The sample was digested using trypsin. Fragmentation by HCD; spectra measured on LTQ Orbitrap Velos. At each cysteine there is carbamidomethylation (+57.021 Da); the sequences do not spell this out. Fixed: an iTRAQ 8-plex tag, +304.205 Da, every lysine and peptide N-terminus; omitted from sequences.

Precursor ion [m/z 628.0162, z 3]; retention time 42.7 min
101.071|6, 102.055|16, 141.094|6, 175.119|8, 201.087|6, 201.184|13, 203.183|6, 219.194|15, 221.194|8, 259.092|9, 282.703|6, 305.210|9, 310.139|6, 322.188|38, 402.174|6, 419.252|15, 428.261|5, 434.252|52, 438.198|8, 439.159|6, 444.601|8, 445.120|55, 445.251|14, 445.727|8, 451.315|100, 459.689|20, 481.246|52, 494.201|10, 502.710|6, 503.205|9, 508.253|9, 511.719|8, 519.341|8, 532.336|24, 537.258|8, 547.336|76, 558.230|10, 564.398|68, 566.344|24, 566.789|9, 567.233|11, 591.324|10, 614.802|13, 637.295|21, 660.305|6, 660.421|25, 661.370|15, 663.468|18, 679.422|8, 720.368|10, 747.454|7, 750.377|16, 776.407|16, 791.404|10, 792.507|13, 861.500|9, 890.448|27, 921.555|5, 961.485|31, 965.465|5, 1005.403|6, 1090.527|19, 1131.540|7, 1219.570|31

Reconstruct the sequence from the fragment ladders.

Precursor m/z 628.0162, charge 3+, neutral mass 1881.027 Da.

Start at 19.018 (water plus a proton) and follow the y series from the C-terminus:
y1 451.315: +432.297 = K(+304.21)
y2 564.398: +113.083 = L/I
y3 663.468: +99.070 = V
y4 792.507: +129.039 = E
y5 921.555: +129.048 = E
How far from the last y ion to MH+? 960.48 = an unassigned stretch

Reading from the N-terminal end, the b series starts at a proton (1.007):
b1 419.252: +418.245 = N with the terminal +304.21
b2 532.336: +113.084 = L/I
b4 776.407: +244.071 = perhaps D + E, or M(+15.99) + P (order unknown)
b5 890.448: +114.041 = N
b6 961.485: +71.037 = A
b7 1090.527: +129.042 = E
b8 1219.570: +129.043 = E
MH+ minus water minus the last b ion: 644.45 = an unassigned stretch

Result: NL<gap 244.071>NAEEVLK, incomplete where a mass is shown. L is written for L/I.

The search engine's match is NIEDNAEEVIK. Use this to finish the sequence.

- ED: calculated 244.070, observed 244.071
Peptide mass: 1881.030 Da (calculated).

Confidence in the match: high
Peak identities: imm E = 102.055; y2++ = 282.703; tag ion = 305.210; b1 = 419.252; y1 = 451.315; b2 = 532.336; y2 = 564.398; y3 = 663.468; b4 = 776.407; y4 = 792.507; b5 = 890.448; y5 = 921.555; b6 = 961.485; b7 = 1090.527; b8 = 1219.570